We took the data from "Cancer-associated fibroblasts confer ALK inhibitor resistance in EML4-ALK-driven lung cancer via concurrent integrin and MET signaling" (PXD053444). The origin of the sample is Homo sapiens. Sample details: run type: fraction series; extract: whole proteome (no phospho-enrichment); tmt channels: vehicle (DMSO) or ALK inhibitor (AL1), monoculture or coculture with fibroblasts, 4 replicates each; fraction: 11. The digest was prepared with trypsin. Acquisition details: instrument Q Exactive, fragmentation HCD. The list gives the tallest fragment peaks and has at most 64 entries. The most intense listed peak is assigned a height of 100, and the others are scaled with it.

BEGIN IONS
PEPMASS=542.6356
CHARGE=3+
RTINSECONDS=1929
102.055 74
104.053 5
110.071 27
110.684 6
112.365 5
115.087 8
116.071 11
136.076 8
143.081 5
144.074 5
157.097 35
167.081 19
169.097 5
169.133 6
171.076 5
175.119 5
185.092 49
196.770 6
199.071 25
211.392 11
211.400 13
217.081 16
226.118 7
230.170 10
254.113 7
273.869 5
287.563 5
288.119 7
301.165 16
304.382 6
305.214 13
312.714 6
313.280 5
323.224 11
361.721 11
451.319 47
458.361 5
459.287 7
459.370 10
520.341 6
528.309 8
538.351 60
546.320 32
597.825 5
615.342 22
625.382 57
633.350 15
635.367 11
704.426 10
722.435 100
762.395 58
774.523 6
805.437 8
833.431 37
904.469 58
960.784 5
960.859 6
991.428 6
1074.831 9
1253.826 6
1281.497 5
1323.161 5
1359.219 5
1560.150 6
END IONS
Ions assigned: y1 451.319; y2 538.351; y3 625.382; y4 722.435; y4++ 361.721; b2 459.287; b3 546.320; b4 633.350; b5 762.395; b6 833.431; b7 904.469; y2-H2O 520.341; y4-H2O 704.426; b3-H2O 528.309; b4-H2O 615.342; a6 805.437; AA-CO internal 115.087; AA internal 143.081; PS-CO internal 157.097; PS-H2O internal 167.081; AP internal 169.097; PS internal 185.092; SE-H2O internal 199.071; SE internal 217.081; SEA internal 288.119; immonium E 102.055; tag ion 305.214
Rank 1: (+304.21)-PGSSEAAPSSK(+304.21)
Conf.: confident
Modifications: a TMTpro tag on the N-terminus and a TMTpro tag on K11
Intensity explained: 74%
Bond coverage: 9 of 10
From protein: Brain acid soluble protein 1 (BASP1, P80723)
Location: 174-184
Taxon: Homo sapiens
Order not shown by the fragments: P1-G2